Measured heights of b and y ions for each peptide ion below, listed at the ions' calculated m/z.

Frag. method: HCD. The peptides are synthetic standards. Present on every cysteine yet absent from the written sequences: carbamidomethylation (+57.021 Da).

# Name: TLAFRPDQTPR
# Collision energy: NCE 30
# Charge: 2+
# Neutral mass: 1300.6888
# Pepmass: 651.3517
m/z	Intensität	Zuordnung
175.119	17	y1
215.139	33	b2
501.278	100	y4
589.346	17	b5
713.358	50	y6
801.425	100	b7
1030.532	17	b9

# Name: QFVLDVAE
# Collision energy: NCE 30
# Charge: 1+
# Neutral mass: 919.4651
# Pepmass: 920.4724
m/z	Intensität	Zuordnung
219.098	12	y2
276.134	67	b2
375.203	100	b3
603.314	48	b5
702.382	17	b6

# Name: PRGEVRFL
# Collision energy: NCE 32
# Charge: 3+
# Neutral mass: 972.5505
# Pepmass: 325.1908
m/z	Intensität	Zuordnung
127.584	18	b2++
132.102	16	y1
156.095	5	b3++
220.616	14	b4++
254.161	26	b2
270.150	2	b5++
279.170	9	y2
311.183	10	b3
348.201	100	b6++
421.735	4	b7++
435.271	48	y3
438.756	28	y7++
440.225	57	b4
534.340	39	y4
539.294	21	b5
663.382	3	y5
720.404	10	y6

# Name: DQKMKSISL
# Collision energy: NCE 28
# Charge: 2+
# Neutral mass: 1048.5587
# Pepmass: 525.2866
m/z	Intensität	Zuordnung
132.102	25	y1
219.134	100	y2
244.093	53	b2
332.218	2	y3
359.681	2	b6++
372.188	7	b3
403.744	21	y7++
416.223	10	b7++
467.773	53	y8++
503.228	16	b4
547.345	18	y5
631.323	9	b5
678.385	53	y6
718.355	12	b6
806.480	72	y7
831.439	33	b7
918.471	9	b8

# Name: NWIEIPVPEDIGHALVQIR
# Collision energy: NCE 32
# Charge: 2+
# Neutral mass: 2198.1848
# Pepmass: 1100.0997
m/z	Intensität	Zuordnung
175.119	5	y1
301.130	63	b2
414.214	53	b3
416.262	4	y3
515.330	2	y4
543.256	55	b4
656.340	9	b5
674.373	32	y12++
699.451	4	y6
723.907	3	y13++
772.433	10	y14++
828.975	7	y15++
836.510	3	y7
893.532	8	y8
1006.616	19	y9
1121.643	4	y10
1347.738	46	y12
1446.806	5	y13
1543.859	100	y14
1656.943	7	y15
1785.986	7	y16

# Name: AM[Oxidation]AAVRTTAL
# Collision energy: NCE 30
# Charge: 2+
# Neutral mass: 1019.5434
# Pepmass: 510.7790
m/z	Intensität	Zuordnung
132.102	33	y1
203.139	38	y2
219.080	8	b2
290.117	33	b3
359.189	5	b7++
361.154	15	b4
405.234	4	y4
409.713	12	b8++
445.232	4	b9++
475.260	8	y9++
561.336	36	y5
616.324	10	b6
660.404	42	y6
717.371	8	b7
731.441	100	y7
818.419	22	b8
889.456	27	b9

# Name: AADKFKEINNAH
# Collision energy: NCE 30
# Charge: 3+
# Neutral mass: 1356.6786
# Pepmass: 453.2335
m/z	Intensität	Zuordnung
143.081	40	b2
156.077	100	y1
227.114	11	y2
258.108	7	b3
341.157	12	y3
395.708	10	b7++
413.214	12	y7++
455.200	34	y4
486.749	19	y8++
533.272	8	b5
550.796	23	y9++
568.284	28	y5
608.309	63	y10++
643.828	39	y11++
697.326	29	y6
825.421	14	y7
972.490	13	y8